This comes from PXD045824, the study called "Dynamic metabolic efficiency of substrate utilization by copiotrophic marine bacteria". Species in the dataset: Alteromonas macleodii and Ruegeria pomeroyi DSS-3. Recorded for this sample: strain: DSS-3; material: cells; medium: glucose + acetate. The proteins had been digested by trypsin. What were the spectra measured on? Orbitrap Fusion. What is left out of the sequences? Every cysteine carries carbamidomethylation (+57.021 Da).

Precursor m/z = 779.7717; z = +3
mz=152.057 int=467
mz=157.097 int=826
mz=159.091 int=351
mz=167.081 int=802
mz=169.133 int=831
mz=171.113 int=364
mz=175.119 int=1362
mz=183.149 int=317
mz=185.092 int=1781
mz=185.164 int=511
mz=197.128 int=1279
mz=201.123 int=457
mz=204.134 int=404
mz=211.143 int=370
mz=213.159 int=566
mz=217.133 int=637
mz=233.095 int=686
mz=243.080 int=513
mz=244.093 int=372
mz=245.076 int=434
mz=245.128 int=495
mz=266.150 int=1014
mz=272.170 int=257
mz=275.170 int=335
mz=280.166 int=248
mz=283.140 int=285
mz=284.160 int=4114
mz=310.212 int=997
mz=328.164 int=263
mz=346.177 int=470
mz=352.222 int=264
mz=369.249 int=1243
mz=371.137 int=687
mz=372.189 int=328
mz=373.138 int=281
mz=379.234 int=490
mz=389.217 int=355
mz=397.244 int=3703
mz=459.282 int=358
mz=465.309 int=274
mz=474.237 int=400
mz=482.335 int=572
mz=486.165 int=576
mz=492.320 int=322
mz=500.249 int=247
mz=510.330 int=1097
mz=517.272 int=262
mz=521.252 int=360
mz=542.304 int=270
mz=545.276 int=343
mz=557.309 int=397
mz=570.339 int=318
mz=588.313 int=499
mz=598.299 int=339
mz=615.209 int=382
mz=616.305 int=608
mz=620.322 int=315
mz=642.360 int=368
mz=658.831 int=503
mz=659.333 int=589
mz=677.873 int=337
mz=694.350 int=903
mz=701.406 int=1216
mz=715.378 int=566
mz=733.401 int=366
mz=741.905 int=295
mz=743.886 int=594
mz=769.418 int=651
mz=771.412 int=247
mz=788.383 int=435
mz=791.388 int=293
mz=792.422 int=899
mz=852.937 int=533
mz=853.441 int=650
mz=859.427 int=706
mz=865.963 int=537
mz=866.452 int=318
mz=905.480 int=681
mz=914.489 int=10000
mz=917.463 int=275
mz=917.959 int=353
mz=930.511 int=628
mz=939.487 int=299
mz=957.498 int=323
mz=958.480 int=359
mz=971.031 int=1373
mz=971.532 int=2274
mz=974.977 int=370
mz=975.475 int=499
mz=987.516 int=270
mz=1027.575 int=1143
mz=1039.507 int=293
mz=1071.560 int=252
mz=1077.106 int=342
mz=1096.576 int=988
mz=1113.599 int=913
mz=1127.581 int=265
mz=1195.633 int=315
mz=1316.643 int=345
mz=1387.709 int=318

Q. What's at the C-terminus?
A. Arginine, symbol R.

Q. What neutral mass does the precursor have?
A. 2336.293 Da = 3 × (m/z − 1.00728).

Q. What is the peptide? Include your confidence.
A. SPVLLPFTQAAVPTVDLEQRR, high, 99%

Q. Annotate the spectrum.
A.
ion	m/z
y16^2	914.489
b3	284.160
b4	397.244
y17^2 iso1	971.532
b2	185.092
y17^2	971.031
y1	175.119
int(PV)	197.128
a4	369.249
y5	701.406
y18^2	1027.575
b5	510.330
b3-H2O	266.150
int(PVL)	310.212
y9-NH3	1096.576
y9	1113.599
y14^2	792.422
int(PV-CO)	169.133
a2	157.097
b2-H2O	167.081
y16-H2O^2	905.480
int(PF-CO)	217.133
int(PFTQAA)	616.305
a5	482.335
int(VL)	213.159
y15^2	865.963
int(VL-CO)	185.164
int(PF)	245.128
b4-H2O	379.234
int(PFT)	346.177
int(TV)	201.123
int(PFTQ)	474.237
y9^2	557.309
int(LP)	211.143
y11^2	642.360
int(AV)	171.113
y3	459.282
y19^2	1077.106
y12^2	677.873
int(TQAA)	372.189
b5-H2O	492.320
int(LP-CO)	183.149
y10-NH3	1195.633
y13^2	741.905
int(PFT-H2O)	328.164
Another precursor seems to contribute: EMQDEFAVASQNKAEAAQNAGK (3+, m/z 779.70): y2 204.134, y3 275.170, y4 389.217, y5 517.272, y6 588.313, y9 859.427, y10 987.516